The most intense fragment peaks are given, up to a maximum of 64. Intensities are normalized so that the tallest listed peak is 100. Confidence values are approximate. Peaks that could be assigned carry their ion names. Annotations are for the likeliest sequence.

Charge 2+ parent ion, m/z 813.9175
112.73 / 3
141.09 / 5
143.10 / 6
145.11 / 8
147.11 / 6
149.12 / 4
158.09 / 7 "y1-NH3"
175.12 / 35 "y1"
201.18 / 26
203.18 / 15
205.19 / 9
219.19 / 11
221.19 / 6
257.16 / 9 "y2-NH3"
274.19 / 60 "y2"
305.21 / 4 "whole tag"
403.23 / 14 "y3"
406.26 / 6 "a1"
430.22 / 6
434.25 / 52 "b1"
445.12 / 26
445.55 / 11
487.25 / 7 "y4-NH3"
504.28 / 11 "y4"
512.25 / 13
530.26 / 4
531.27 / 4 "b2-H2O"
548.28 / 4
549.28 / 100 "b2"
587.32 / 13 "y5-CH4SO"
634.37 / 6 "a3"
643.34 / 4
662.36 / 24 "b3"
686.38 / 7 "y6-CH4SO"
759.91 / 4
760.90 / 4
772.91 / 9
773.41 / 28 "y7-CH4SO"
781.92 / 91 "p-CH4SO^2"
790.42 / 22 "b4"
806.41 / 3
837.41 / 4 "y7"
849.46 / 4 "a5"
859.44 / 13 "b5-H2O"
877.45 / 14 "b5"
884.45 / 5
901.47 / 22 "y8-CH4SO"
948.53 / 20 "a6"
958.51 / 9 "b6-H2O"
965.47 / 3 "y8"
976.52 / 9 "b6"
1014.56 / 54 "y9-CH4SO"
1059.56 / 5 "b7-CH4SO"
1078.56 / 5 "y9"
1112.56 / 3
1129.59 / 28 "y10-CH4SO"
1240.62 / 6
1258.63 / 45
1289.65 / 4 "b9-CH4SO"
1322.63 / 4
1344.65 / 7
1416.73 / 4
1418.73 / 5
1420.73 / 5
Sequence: [iTRAQ8plex]-EDIQSVM[Oxidation]TEVR (almost certain)
Modified residues: an iTRAQ 8-plex tag on the N-terminus and oxidation on M7
Formula: C60[13C]7H115N18[15N]O25S
Precursor mass error: -2.0 ppm
Bond coverage: 10 of 10
Precursor neutral mass: 1625.820 Da
Order taken from the database: none

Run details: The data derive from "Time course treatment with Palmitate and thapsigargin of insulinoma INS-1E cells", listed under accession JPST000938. This one is from Rattus rattus. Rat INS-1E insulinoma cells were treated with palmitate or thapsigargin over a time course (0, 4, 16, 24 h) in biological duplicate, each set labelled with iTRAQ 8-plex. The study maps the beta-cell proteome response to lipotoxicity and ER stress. Sample conditions: material: INS-1E insulinoma cells; strain: INS-1E. Enzyme used for proteolysis: trypsin. Instrument and fragmentation method: LTQ Orbitrap Velos, HCD.